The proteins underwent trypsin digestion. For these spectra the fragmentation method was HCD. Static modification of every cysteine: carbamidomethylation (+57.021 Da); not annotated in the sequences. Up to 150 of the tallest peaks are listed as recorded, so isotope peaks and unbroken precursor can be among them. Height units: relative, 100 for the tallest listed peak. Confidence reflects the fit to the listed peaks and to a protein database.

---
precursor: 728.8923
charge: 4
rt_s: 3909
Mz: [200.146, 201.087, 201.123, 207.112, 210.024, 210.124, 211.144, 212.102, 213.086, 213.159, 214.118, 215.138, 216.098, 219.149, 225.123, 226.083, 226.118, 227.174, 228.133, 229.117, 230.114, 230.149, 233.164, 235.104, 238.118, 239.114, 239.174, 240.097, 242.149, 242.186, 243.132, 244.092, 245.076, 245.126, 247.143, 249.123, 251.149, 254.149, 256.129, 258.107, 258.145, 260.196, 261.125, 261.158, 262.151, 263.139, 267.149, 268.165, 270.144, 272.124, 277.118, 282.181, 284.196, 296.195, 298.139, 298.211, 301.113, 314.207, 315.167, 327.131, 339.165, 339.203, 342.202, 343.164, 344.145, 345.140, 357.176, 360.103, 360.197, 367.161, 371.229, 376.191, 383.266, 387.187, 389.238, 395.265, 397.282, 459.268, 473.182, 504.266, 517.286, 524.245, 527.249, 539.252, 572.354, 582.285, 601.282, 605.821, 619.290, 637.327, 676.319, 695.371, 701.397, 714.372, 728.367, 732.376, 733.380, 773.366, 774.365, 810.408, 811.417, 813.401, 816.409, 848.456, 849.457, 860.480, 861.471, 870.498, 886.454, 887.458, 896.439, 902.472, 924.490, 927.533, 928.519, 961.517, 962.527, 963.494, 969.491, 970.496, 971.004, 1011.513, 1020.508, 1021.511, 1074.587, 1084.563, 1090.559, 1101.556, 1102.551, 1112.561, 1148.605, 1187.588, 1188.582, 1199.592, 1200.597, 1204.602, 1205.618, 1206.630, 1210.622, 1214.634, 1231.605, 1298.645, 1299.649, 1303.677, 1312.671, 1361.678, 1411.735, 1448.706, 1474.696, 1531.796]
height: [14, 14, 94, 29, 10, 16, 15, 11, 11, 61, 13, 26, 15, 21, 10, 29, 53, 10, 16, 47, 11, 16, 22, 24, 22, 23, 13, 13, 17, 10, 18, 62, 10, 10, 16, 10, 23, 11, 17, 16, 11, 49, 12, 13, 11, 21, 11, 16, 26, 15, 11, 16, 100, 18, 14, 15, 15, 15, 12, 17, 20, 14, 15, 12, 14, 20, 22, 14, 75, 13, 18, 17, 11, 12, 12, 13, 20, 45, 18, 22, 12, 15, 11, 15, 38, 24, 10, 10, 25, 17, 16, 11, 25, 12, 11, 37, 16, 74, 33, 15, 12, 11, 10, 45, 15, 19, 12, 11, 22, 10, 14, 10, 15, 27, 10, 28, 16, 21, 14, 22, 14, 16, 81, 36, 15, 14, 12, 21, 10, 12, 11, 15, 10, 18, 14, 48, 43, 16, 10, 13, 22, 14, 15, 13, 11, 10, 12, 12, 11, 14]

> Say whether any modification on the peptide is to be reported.
No, none.

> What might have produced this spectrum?
VVVSTSSSLLHTAVDLVNETKLDDEIK - 99%

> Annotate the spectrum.
y2-H2O	242.186
y2	260.196
b3	298.211
y3-H2O	371.229
y3	389.238
y4	504.266
y5-H2O	601.282
y5	619.290
y6-H2O	714.372
y6	732.376
y6 iso1	733.380
b9	860.480
y8	961.517
y8 iso1	962.527
y17^2+	970.496
y17^2+ iso1	971.004
y19-H2O^2+	1074.587
y9	1090.559
y10-NH3	1187.588
y10-NH3 iso1	1188.582
y10	1204.602
y24-NH3^2+	1299.649
y11	1303.677
y13	1531.796

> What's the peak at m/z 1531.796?
What appears at m/z 1531.796 is y13, namely the last 13 residues (DLVNETKLDDEIK), charge 1+.